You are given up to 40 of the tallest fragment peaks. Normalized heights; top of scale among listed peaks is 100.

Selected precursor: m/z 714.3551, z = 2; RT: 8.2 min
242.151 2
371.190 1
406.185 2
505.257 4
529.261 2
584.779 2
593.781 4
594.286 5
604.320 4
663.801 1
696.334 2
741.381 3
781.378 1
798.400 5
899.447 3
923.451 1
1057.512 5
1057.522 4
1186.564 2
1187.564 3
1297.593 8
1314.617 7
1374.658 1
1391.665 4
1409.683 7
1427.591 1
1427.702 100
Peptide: LQEGTTGHVVC(+57.02)AR - 0.99
Molecular formula: C58H98N20O20S | Precursor error: -2.1 ppm | Share of listed intensity explained: 87% | Cleavages seen: 9 of 12 | Protein: Uncharacterized protein (Amuc_1086, B2UR27) | Location: 23-35 | Species: Akkermansia muciniphila | Measured neutral mass: 1426.696 Da | Order not shown by the fragments: G4-T5, C11-R13
Ion assignments: 242.151 b2, 371.190 b3, 406.185 y3, 505.257 y4, 529.261 b5, 584.779 y11-H2O++, 593.781 y11++, 594.286 y11++ isotope, 604.320 y5, 741.381 y6, 781.378 y7-NH3, 798.400 y7, 899.447 y8, 923.451 b9, 1057.522 y10, 1186.564 y11, 1297.593 y12-NH3, 1314.617 y12, 1427.702 p

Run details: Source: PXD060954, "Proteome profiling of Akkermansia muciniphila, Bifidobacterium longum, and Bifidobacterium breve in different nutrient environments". Sample organism: Akkermansia muciniphila ATCC BAA-835. The sample: strain: ATCC BAA-835; treatment: monoculture; medium: BHI base medium; material: cell pellet; time: 24 h. Proteins were cut into peptides with trypsin. These spectra were measured on timsTOF Pro.